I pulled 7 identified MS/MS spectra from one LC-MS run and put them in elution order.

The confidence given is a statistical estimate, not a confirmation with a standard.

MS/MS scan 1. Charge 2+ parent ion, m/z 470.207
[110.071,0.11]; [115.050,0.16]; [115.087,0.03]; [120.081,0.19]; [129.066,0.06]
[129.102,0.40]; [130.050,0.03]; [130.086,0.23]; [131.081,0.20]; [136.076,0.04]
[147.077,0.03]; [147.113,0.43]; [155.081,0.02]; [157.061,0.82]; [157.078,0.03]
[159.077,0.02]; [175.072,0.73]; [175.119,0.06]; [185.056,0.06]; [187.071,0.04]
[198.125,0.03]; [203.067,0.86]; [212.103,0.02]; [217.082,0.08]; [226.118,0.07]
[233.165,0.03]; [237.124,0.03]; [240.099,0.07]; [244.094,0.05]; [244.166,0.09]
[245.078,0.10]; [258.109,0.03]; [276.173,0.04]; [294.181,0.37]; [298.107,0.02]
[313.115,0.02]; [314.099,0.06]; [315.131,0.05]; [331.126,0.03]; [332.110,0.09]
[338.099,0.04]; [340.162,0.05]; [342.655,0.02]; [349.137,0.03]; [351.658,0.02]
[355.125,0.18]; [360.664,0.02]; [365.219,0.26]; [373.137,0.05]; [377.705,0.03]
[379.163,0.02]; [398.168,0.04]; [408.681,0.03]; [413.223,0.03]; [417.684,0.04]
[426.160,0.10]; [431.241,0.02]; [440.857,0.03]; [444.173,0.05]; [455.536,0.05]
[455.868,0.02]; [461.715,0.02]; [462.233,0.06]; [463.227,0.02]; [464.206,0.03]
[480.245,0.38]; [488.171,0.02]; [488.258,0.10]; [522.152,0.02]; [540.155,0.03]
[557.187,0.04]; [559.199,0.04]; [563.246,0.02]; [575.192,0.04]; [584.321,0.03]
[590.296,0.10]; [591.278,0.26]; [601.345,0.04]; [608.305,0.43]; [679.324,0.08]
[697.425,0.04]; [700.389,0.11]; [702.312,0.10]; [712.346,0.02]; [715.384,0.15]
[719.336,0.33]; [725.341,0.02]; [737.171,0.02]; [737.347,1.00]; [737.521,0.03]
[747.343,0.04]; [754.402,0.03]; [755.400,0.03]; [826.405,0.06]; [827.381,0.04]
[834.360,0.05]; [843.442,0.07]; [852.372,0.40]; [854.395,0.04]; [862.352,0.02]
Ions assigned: 120.081 (imm F), 129.102 (y1-H2O), 130.086 (y1-NH3), 147.113 (y1), 159.077 (internal-DA-CO), 175.072 (a2), 185.056 (b2-H2O), 187.071 (internal-DA), 203.067 (b2), 217.082 (internal-DE-CO), 240.099 (internal-EQ-H2O), 244.094 (internal-QD), 245.078 (internal-DE), 258.109 (internal-EQ), 276.173 (y2-H2O), 294.181 (y2), 314.099 (b3-H2O), 315.131 (internal-QDA), 332.110 (b3), 355.125 (internal-DEQ-H2O), 360.664 (y6-NH3²⁺), 365.219 (y3), 373.137 (internal-DEQ), 417.684 (y7-H2O²⁺), 444.173 (internal-EQDA), 462.233 (y4-H2O), 480.245 (y4), 557.187 (b5-H2O), 575.192 (b5), 590.296 (y5-H2O), 591.278 (y5-NH3), 608.305 (y5), 719.336 (y6-H2O), 737.347 (y6), 834.360 (y7-H2O), 852.372 (y7)
Peptide: SDEQDAFK (prob. 0.99)
Mods: none
Cleavages seen: 7 of 7

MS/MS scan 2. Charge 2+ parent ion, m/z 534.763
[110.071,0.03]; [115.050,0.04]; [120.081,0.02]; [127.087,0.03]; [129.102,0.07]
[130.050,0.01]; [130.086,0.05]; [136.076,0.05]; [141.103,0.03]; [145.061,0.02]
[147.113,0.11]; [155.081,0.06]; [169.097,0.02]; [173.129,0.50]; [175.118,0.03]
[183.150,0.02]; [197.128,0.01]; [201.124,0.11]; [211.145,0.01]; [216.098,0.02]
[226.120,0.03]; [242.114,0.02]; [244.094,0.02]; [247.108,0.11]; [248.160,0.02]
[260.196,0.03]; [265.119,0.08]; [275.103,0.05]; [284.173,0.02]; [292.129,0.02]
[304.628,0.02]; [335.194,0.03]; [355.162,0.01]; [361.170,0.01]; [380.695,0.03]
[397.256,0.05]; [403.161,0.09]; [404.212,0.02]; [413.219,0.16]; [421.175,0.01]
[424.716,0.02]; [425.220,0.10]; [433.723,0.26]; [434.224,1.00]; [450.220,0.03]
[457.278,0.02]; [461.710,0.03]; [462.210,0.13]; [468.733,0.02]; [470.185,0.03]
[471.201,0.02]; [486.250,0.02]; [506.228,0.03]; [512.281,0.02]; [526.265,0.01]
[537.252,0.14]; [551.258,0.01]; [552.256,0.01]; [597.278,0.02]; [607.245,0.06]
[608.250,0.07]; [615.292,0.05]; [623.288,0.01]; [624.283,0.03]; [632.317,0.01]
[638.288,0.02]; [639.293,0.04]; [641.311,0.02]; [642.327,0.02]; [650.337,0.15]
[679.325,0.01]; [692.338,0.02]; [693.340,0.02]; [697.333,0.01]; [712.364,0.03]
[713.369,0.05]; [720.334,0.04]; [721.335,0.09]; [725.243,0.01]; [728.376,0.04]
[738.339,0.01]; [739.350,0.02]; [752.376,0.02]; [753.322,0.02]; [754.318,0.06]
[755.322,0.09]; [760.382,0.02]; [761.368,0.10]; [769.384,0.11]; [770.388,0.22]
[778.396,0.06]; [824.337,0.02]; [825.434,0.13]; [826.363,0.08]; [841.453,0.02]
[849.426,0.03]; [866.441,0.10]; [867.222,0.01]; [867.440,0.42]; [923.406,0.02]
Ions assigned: 110.071 (imm H), 115.050 (b2), 129.102 (y1-H2O), 130.086 (y1-NH3), 147.113 (y1), 216.098 (a3), 244.094 (b3), 284.173 (y2), 404.212 (y7-H2O²⁺), 413.219 (y7²⁺), 461.710 (b9²⁺), 468.733 (y8-H2O²⁺), 486.250 (y4), 597.278 (y5-H2O), 615.292 (y5), 728.376 (y6), 825.434 (y7)
Peptide: GGEPLEMAHK (prob. 0.90)
Mods: none
Cleavages seen: 7 of 9
Probably co-isolated: SLPGAEDHIK [z=2] - 201.124 (b2), 260.196 (y2), 397.256 (y3), 512.281 (y4), 712.364 (y6), 769.384 (y7), 866.441 (y8)

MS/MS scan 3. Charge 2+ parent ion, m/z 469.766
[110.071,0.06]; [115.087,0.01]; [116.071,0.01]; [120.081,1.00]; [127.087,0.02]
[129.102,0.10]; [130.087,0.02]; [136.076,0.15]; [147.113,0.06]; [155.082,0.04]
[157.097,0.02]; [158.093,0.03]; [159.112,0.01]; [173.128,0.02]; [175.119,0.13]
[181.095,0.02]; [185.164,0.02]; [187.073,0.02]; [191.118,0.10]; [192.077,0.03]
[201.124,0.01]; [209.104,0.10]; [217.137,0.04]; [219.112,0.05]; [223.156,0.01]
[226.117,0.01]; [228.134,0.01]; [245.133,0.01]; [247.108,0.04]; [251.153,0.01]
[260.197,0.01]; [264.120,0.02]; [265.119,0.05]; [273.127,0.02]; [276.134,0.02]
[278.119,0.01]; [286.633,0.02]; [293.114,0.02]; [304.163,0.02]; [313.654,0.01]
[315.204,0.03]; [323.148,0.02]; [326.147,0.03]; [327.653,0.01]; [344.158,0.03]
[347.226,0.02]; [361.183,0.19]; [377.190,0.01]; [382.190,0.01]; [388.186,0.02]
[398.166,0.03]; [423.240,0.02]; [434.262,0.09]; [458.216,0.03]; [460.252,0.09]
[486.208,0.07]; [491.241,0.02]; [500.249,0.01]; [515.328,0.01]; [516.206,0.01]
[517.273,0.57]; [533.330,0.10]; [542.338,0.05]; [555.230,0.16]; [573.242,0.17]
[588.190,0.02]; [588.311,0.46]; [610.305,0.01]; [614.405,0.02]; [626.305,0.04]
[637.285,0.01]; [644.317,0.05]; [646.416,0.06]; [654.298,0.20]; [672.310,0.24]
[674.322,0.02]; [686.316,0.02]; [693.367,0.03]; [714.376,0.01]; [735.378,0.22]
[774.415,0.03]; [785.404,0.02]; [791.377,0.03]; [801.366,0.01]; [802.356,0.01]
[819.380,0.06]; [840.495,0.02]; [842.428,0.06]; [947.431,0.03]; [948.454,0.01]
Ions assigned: 129.102 (y1-H2O), 130.087 (y1-NH3), 136.076 (imm Y), 147.113 (y1), 260.197 (y2), 265.119 (a2), 293.114 (b2), 347.226 (y3), 388.186 (b3-H2O), 434.262 (y4), 533.330 (y5), 646.416 (y6)
Peptide: EYIVSSLK (prob. 0.90)
Mods: none
Cleavages seen: 6 of 7

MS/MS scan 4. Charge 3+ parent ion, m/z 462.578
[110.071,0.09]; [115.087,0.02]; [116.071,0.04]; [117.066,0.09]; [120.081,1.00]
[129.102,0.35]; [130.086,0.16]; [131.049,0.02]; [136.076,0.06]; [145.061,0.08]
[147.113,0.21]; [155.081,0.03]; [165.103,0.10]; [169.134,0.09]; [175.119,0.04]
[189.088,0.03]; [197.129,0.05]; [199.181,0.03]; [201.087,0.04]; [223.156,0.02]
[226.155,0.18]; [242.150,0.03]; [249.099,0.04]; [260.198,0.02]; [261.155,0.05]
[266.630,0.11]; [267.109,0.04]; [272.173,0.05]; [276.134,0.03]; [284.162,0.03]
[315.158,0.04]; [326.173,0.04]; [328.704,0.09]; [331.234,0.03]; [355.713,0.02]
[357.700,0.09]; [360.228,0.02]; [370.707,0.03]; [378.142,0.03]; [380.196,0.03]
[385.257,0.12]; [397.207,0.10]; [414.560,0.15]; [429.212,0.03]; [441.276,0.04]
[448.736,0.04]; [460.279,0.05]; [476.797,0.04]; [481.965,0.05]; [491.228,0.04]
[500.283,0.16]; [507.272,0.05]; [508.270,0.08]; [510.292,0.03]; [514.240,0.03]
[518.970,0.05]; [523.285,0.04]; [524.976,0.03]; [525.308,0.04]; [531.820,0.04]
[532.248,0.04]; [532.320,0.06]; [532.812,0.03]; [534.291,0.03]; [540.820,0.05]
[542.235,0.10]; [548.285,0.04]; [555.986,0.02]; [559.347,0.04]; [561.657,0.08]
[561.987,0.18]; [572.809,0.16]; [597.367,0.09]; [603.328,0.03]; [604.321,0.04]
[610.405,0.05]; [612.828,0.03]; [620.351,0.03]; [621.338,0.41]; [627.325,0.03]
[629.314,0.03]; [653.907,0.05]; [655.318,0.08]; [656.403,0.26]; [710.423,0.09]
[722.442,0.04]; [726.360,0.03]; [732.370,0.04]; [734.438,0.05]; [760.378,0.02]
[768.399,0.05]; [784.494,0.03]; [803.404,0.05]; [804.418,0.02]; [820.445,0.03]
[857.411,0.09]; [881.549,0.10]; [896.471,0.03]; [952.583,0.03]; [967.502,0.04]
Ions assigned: 117.066 (a2), 136.076 (imm Y), 145.061 (b2), 175.119 (y1), 272.173 (y2), 355.713 (y6²⁺), 385.257 (y3), 414.560 (y10³⁺), 500.283 (y4), 572.809 (y9²⁺), 612.828 (y10-NH3²⁺), 621.338 (y10²⁺), 710.423 (y6)
Peptide: GSPYRDPLDIPR (prob. 0.99)
Mods: none
Cleavages seen: 7 of 11
Probably co-isolated: FQEHIIQAPKPVEAIK [z=4] - 147.113 (y1), 260.198 (y2), 276.134 (b2), 331.234 (y3), 460.279 (y4), 542.235 (b4), 559.347 (y5), 655.318 (b5), 656.403 (y6), 784.494 (y7), 881.549 (y8), 896.471 (b7), 952.583 (y9), 967.502 (b8)

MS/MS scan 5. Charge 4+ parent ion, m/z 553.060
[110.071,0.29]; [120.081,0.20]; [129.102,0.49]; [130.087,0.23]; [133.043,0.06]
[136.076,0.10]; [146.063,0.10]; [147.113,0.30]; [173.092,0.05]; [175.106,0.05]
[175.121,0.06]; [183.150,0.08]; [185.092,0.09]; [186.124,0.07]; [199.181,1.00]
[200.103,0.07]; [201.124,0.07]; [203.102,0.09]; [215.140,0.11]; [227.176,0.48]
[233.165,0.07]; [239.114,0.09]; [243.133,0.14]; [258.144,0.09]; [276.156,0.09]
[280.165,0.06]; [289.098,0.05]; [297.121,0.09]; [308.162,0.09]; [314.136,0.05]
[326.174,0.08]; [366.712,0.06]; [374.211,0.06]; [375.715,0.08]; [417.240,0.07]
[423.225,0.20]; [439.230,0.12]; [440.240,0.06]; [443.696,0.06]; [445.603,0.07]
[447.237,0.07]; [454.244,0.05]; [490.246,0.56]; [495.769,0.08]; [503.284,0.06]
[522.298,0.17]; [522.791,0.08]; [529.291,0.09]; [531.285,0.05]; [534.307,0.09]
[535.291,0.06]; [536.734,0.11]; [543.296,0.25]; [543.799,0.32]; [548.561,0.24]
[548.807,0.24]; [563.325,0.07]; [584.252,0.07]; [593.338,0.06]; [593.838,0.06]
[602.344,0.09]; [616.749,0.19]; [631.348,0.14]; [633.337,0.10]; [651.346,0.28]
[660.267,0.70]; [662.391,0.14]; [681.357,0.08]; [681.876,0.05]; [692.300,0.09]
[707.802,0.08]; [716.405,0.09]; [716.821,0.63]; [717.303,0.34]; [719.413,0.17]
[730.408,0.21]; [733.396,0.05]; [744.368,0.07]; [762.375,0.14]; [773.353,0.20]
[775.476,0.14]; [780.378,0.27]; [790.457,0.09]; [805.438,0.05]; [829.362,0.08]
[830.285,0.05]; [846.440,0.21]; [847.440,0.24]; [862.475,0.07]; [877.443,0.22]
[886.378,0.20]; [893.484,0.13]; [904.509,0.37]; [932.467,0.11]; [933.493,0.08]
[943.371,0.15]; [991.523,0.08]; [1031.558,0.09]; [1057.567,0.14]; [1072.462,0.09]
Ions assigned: 110.071 (imm H), 120.081 (imm F), 129.102 (y1-H2O), 130.087 (y1-NH3), 147.113 (y1), 239.114 (b2), 258.144 (y2-H2O), 276.156 (y2), 417.240 (b12³⁺), 454.244 (b9-H2O²⁺), 503.284 (y4), 529.291 (y9²⁺), 548.561 (precursor-H2O⁴⁺), 548.807 (precursor-NH3⁴⁺), 593.338 (y10²⁺), 593.838 (y10²⁺ iso1), 602.344 (y5), 716.405 (y12²⁺), 730.408 (b14-NH3²⁺), 733.396 (y6), 847.440 (y7), 893.484 (y16²⁺), 1057.567 (y9)
Peptide: HTGKPSGIFVKPINMVNLEK (prob. 0.99)
Mods: none
Cleavages seen: 12 of 19
Probably co-isolated: LLISC(+57.02)WGHSDPSMR [z=3] - 175.121 (y1), 227.176 (b2), 490.246 (y4), 692.300 (y6), 829.362 (y7), 886.378 (y8), 1072.462 (y9)

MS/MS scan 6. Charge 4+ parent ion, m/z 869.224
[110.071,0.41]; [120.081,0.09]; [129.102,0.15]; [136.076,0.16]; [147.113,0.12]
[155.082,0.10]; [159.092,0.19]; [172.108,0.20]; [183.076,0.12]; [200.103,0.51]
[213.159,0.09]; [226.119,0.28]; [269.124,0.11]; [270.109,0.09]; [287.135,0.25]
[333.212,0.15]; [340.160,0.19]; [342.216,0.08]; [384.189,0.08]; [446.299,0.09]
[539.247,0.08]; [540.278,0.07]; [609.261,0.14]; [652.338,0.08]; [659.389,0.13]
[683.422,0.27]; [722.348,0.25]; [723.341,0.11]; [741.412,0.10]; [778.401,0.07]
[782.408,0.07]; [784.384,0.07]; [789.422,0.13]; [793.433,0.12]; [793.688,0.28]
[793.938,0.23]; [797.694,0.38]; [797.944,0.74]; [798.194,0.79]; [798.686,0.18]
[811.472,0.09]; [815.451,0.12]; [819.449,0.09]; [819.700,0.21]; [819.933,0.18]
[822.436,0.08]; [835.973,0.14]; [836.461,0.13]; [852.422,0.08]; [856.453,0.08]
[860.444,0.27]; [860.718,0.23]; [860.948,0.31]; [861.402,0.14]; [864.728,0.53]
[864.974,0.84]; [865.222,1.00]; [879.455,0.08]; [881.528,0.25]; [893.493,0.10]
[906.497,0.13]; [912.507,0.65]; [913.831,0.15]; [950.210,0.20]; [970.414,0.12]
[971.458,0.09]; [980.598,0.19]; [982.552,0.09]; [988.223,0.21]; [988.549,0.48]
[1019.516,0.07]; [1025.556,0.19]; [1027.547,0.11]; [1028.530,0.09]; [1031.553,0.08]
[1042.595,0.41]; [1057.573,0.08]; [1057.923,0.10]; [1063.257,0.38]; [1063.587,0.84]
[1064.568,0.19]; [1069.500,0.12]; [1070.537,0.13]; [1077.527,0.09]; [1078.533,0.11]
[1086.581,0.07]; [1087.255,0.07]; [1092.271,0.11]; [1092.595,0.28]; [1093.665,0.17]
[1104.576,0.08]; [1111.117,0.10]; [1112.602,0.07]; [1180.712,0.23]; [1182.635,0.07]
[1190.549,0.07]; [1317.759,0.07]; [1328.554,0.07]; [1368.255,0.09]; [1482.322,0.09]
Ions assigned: 110.071 (imm H), 129.102 (y1-H2O), 147.113 (y1), 172.108 (a2), 183.076 (b2-NH3), 200.103 (b2), 269.124 (b3-H2O), 270.109 (b3-NH3), 287.135 (b3), 333.212 (y3), 340.160 (internal-PQN), 384.189 (b4), 446.299 (y4), 609.261 (b6-NH3), 659.389 (y12²⁺), 722.348 (b7-NH3), 797.694 (y30⁴⁺), 797.944 (y30⁴⁺ iso1), 798.194 (y30⁴⁺ iso2), 819.449 (y31⁴⁺), 819.700 (y31⁴⁺ iso1), 864.728 (precursor-H2O⁴⁺), 864.974 (precursor-NH3⁴⁺), 865.222 (precursor-NH3⁴⁺ iso1), 881.528 (y8), 893.493 (y25³⁺), 912.507 (y26³⁺), 950.210 (y27³⁺), 980.598 (y9), 988.223 (y28³⁺), 988.549 (y28³⁺ iso1), 1042.595 (y19²⁺), 1063.257 (y30³⁺), 1063.587 (y30³⁺ iso1), 1070.537 (b21-NH3²⁺), 1092.271 (y31³⁺), 1093.665 (y10), 1111.117 (y20²⁺), 1180.712 (y11), 1317.759 (y12), 1368.255 (y26²⁺)
Peptide: QASPQNLGSSGLLHPQMSPLLHSLVGQHILSVK (prob. 0.99)
Mods: none
Cleavages seen: 17 of 32

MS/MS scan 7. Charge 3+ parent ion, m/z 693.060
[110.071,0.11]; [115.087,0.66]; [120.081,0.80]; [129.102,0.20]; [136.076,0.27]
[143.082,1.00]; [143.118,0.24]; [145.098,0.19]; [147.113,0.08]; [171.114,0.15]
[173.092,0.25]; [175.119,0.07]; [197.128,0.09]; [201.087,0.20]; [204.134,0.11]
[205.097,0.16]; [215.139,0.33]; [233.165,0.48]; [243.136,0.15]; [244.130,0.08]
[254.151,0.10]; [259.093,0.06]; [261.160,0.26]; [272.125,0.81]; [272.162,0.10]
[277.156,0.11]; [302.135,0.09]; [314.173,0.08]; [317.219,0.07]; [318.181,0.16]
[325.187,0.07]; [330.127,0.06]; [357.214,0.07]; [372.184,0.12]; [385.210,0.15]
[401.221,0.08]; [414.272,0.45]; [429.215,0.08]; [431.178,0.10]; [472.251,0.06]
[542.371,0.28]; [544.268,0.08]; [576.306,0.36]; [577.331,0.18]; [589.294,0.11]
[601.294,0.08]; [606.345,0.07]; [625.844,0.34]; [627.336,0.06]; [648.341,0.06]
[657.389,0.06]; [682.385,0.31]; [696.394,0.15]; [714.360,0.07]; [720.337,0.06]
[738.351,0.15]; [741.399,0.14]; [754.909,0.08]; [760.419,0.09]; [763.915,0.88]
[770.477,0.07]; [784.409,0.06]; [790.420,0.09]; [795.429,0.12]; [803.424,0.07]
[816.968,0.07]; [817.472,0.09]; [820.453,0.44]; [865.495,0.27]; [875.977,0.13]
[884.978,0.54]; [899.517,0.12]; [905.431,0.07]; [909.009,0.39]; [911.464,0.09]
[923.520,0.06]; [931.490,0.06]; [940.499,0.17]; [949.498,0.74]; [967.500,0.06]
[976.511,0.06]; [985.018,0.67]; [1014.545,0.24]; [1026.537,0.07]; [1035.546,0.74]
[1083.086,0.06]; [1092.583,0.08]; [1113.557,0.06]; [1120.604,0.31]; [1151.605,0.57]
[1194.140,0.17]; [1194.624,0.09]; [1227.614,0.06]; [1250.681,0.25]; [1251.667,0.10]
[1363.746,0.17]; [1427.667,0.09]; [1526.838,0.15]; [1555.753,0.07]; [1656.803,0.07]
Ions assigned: 120.081 (imm F), 175.119 (y1), 233.165 (a2), 261.160 (b2), 577.331 (y14³⁺), 606.345 (y15³⁺), 648.341 (y5), 696.394 (y11²⁺), 760.419 (y12²⁺), 795.429 (y6), 816.968 (y13²⁺), 817.472 (y13²⁺ iso1), 865.495 (y14²⁺), 909.009 (y15²⁺), 911.464 (b8-NH3), 923.520 (y7)
Peptide: FLSPLQQNLLKFC(+57.02)LSLR (prob. 0.90)
Mods: carbamidomethylation on C13
Cleavages seen: 9 of 16
Probably co-isolated: AAELFGLTAEEIYLVHDELDKPLGK [z=4] - 143.082 (b2), 147.113 (y1), 204.134 (y2), 272.125 (b3), 317.219 (y3), 385.210 (b4), 414.272 (y4), 542.371 (y5), 657.389 (y6), 770.477 (y7), 899.517 (y8), 1014.545 (y9), 1151.605 (y10), 1250.681 (y11)

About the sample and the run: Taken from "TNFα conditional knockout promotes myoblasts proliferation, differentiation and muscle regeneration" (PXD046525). Sampled organism(s): Mus musculus. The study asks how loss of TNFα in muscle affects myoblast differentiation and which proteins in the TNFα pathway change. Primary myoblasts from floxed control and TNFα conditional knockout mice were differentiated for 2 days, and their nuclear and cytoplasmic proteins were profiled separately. Conditions of this sample: material: primary myoblasts; genotype: floxed control (Tnf flox); time: 2 days differentiation; extract: cytoplasmic protein fraction. enzyme=trypsin. Fragmentation: HCD; instrument: Orbitrap Exploris 480.